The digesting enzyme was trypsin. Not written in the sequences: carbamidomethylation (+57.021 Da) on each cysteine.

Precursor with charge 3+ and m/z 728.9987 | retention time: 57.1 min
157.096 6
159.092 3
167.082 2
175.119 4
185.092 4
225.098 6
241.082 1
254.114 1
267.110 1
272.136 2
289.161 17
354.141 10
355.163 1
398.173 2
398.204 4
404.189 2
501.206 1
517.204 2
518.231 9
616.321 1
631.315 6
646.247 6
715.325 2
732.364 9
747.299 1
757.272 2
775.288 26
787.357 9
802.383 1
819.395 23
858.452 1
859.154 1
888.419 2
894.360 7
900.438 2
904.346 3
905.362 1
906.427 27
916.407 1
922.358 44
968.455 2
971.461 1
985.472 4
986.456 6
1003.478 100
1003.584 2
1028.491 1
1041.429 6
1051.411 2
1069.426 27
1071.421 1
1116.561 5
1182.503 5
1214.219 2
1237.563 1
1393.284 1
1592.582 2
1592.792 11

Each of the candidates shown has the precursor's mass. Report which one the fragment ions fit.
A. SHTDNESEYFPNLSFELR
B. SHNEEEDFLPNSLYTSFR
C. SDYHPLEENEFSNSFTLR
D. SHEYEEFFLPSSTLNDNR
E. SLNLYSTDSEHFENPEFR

Selected: D, SHEYEEFFLPSSTLNDNR. Count of matched b and y ions: 2 for A, 2 for B, 1 for C, 18 for D and 1 for E.

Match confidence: 0.99
Annotation:
y9: 1003.48
b7: 922.36
y8: 906.43
b8: 1069.43
b6: 775.29
y7: 819.40
y2: 289.16
b3: 354.14
y6: 732.36
y4: 518.23
a7: 894.36
b2: 225.10
y9-NH3: 986.46
y5: 631.32
a8: 1041.43
internal PS-CO: 157.10
b5: 646.25
b9: 1182.50
y10: 1116.56
y1: 175.12
y9-H2O: 985.47
internal PS: 185.09
b7-H2O: 904.35
internal PS-H2O: 167.08
y2-NH3: 272.14
b8-H2O: 1051.41
b4: 517.20
b6-H2O: 757.27
y3: 404.19
y8-H2O: 888.42
internal HE: 267.11
a6: 747.30
y4-NH3: 501.21